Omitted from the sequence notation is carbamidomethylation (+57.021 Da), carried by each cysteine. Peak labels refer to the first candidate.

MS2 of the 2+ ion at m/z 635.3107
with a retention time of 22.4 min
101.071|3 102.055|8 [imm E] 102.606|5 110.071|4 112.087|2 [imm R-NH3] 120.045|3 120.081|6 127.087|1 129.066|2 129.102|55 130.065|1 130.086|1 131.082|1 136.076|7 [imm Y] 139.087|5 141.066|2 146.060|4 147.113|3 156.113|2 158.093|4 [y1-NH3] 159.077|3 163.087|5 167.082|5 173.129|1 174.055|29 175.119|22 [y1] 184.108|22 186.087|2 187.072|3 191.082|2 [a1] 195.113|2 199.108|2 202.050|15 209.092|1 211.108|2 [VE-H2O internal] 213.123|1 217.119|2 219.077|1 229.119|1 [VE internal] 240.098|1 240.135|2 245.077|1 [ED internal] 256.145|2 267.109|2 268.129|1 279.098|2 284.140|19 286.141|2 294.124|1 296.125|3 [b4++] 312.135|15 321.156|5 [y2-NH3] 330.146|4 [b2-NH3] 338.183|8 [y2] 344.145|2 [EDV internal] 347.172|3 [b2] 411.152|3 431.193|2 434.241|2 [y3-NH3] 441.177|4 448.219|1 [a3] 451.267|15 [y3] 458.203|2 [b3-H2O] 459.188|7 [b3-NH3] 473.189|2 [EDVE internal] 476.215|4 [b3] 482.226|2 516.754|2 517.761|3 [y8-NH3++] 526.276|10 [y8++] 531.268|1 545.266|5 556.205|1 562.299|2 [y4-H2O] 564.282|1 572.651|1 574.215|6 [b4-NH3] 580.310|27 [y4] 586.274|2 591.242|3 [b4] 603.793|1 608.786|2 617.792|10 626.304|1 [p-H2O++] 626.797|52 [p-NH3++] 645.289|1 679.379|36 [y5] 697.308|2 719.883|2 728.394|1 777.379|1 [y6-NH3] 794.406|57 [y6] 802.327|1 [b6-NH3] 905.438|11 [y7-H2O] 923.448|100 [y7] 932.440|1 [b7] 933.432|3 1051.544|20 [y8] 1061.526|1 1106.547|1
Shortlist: {"W(diox)KEDVELYR": "probable"}
PTMs: dioxidation on W1
Theoretical neutral mass: 1268.6037 Da
Backbone bonds with an ion: 8 of 8
Observed mass: 1268.607 Da

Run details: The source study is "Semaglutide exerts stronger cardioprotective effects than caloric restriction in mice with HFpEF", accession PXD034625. Taxonomy: Mus musculus. The sample: material: blood plasma. The protease used was trypsin. Which fragmentation method? HCD.